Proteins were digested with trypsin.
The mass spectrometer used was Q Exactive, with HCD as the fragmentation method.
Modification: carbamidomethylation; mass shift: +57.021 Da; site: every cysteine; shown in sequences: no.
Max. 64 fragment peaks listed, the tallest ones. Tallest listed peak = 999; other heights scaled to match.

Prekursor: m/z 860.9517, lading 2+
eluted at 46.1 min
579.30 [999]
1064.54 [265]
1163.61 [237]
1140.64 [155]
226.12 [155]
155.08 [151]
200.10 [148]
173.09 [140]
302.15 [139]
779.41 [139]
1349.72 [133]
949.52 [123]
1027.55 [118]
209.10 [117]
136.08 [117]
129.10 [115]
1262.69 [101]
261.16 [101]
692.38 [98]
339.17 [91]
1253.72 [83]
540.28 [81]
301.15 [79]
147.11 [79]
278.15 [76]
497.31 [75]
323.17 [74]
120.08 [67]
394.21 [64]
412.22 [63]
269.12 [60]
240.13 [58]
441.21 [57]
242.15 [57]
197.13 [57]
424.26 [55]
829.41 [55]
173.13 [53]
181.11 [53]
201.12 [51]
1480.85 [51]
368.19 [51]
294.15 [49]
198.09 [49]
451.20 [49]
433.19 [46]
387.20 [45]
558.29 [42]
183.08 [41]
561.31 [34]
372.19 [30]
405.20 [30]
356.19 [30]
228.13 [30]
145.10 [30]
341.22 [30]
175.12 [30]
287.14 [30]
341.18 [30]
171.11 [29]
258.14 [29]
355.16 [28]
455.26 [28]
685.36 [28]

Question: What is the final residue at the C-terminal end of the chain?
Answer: K (lysine).

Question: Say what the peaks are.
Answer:
m/z 147.11: y1 +K
m/z 278.15: y2 +M
m/z 579.30: y5 +PGF
m/z 692.38: y6 +L
m/z 779.41: y7 +S
m/z 949.52: y9 +GL
m/z 1064.54: y10 +D
m/z 1163.61: y11 +V
m/z 1262.69: y12 +V
m/z 1349.72: y13 +S
m/z 173.09: b2 +AT
m/z 372.19: b4 +AQ
m/z 558.29: b6 +SV
m/z 829.41: b9 +VDG
m/z 129.10: y1-H2O
m/z 155.08: b2-H2O
m/z 226.12: b3-H2O
m/z 355.16: b4-NH3
m/z 441.21: b5-H2O
m/z 540.28: b6-H2O
m/z 145.10: a2
m/z 171.11: internal GL
m/z 173.13: internal LS-CO
m/z 200.10: internal AQ
m/z 201.12: internal LS
m/z 240.13: internal GLS-H2O
m/z 258.14: internal GLS
m/z 269.12: internal AQS-H2O
m/z 287.14: internal AQS
m/z 301.15: internal TAQ
m/z 302.15: internal PGF
m/z 433.19: internal PGFM
m/z 120.08: F immonium

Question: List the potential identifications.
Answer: ATAQSVVDGLSLPGFMK 0.99

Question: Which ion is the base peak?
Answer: Ion: y5. m/z: 579.30. Corresponds to the last 5 residues (PGFMK), charge 1+.

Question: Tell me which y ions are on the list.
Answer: y1, y2, y5, y6, y7, y9, y10, y11, y12 and y13.

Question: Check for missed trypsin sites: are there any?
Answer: Count: 0.

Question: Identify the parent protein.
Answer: Colicin V production protein (Cthe_2712, A3DIY2, Acetivibrio thermocellus), residues 86 to 102.